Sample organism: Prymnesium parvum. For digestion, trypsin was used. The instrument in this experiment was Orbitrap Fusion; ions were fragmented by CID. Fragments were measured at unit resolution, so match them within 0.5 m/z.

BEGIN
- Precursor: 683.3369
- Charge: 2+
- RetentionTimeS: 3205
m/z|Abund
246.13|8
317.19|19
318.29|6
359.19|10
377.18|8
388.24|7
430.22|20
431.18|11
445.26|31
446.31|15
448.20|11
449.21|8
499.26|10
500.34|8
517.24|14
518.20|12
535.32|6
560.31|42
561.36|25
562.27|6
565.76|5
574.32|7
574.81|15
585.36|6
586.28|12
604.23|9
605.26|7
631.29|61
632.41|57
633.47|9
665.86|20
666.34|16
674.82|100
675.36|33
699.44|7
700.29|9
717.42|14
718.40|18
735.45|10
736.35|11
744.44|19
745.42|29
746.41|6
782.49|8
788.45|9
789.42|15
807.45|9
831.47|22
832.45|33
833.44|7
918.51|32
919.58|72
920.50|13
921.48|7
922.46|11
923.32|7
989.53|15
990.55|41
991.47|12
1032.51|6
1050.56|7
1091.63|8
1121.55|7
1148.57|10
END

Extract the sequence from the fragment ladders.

Precursor: m/z 683.3369; charge: 2+; neutral mass: 1364.659 Da.

y ions, from the C-terminus, starting at water plus a proton (19.018):
y2 246.13: +227.11 = perhaps A + R, or K/Q + V, or L/I + N (order unknown)
y3 317.19: +71.06 = A
y4 388.24: +71.05 = A
y5 445.26: +57.02 = G
y6 560.31: +115.05 = D
y7 631.29: +70.98 = A
y8 744.44: +113.15 = L/I
y9 831.47: +87.03 = S
y10 918.51: +87.04 = S
y11 989.53: +71.02 = A
From the last y ion to the intact peptide (MH+): 376.14 = a gap, not read here

Here is the b series, read from the N-terminus and starting from a proton (1.007):
b? 377.18: +376.17 = a gap, not read here
b? 448.20: +71.02 = A
b? 535.32: +87.12 = S
b? 735.45: +200.13 = perhaps A + E, or L/I + S, or T + V (order unknown)
b? 921.48: +186.03 = perhaps W, or A + D, or E + G, or S + V (order unknown)

So far the sequence reads <gap 376.17>ASSLADGAA<gap 227.11>, with masses in place of the unread parts. Leu and Ile weigh the same, so both are written L.

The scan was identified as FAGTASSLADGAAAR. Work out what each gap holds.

376.17: FAGT, 376.175 by calculation
227.11: AR, 227.138 by calculation
Its calculated mass is 1364.668 Da, and the precursor gives 1364.659.

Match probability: 99%
What each peak is: y2 246.13, y3 317.19, b4-H2O 359.19, b4 377.18, y4 388.24, b5-H2O 430.22, y5 445.26, b5 448.20, b6-H2O 517.24, b6 535.32, y6 560.31, y13(2+) 574.32, b7-H2O 604.23, y7 631.29, p-H2O(2+) 674.82, b8-H2O 717.42, b8 735.45, y8 744.44, b9-H2O 788.45, y9 831.47, y10 918.51, b10 921.48, y11 989.53, b12-NH3 1032.51